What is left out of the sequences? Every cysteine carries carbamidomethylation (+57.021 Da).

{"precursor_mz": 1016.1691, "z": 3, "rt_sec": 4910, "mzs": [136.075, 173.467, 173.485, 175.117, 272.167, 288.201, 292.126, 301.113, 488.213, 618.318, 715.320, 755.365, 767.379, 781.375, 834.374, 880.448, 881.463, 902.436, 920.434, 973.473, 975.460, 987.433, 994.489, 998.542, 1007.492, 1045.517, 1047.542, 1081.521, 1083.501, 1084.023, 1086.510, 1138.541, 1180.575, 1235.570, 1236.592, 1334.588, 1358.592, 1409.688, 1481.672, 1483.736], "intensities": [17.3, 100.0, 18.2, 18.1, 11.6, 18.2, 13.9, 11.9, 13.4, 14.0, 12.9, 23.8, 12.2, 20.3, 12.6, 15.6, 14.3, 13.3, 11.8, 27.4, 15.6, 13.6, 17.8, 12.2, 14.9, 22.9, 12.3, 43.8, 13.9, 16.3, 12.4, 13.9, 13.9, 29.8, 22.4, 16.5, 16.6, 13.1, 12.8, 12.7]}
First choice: QYNVIYVPVAGGASSMTQVSGM(+15.99)STNTVLR (confidence 0.90)
Molecular formula: C130H212N36O44S2
Calculated monoisotopic mass: 3045.4900 Da
Matched intensity: 37%
Order not shown by the fragments: N3-I5, P8-M16, T17-Q18, G21-V27
Assignments: 136.075 -> imm. Y; 175.117 -> y1; 288.201 -> y2; 292.126 -> b2; 488.213 -> b4-NH3; 618.318 -> b5; 781.375 -> b6; 880.448 -> b7; 920.434 -> y8-NH3; 973.473 -> y28^3; 994.489 -> y9; 1081.521 -> y10; 1084.023 -> y22^2; 1180.575 -> y11; 1409.688 -> y13

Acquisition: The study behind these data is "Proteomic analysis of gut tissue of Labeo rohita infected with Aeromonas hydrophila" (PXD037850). The sample was prepared from Labeo rohita. Recorded for this sample: material: intestine tissue; treatment: vehicle (PBS injection); time: 48 hours post infection. Cleaved with trypsin. The spectra come from Orbitrap Fusion, and fragmentation was by HCD.